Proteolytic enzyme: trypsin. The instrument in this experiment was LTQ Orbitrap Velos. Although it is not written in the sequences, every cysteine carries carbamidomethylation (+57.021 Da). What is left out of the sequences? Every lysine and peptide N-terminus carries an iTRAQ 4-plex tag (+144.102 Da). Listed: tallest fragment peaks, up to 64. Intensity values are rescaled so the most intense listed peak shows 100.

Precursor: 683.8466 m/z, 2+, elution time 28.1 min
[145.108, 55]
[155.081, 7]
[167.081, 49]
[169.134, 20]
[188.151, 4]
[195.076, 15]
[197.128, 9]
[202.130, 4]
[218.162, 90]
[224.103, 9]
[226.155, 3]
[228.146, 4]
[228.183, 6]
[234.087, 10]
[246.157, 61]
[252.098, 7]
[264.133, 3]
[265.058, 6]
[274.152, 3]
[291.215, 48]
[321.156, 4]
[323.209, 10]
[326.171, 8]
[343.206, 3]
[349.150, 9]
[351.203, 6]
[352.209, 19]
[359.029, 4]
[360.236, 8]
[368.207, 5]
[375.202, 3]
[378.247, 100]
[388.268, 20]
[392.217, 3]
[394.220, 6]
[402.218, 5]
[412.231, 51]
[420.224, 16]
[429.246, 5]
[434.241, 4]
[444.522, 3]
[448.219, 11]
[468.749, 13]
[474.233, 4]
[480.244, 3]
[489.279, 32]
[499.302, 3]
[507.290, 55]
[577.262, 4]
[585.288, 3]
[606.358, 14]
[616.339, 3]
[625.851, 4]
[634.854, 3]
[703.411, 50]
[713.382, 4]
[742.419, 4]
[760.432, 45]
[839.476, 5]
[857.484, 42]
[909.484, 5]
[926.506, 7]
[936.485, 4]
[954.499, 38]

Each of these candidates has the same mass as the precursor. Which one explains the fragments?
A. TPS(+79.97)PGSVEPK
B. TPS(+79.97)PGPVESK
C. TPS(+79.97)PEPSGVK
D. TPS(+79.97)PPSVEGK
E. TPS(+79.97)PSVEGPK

Option B, TPS(+79.97)PGPVESK.

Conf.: very strong, 99%
What each peak is:
- 145.108: intact tag
- 155.081: int. PG
- 169.134: int. PV-CO
- 197.128: int. PV
- 218.162: a1
- 246.157: b1
- 265.058: int. PS(+79.97)
- 291.215: y1
- 326.171: int. PVE
- 343.206: b2
- 351.203: int. PGPV
- 352.209: y5++
- 360.236: y2-H2O
- 378.247: y2
- 412.231: b3-H3PO4
- 429.246: y7++
- 480.244: int. PGPVE
- 489.279: y3-H2O
- 507.290: y3
- 606.358: y4
- 634.854: precursor-H3PO4++
- 703.411: y5
- 742.419: y6-H2O
- 760.432: y6
- 839.476: y7-H2O
- 857.484: y7
- 926.506: y8-H3PO4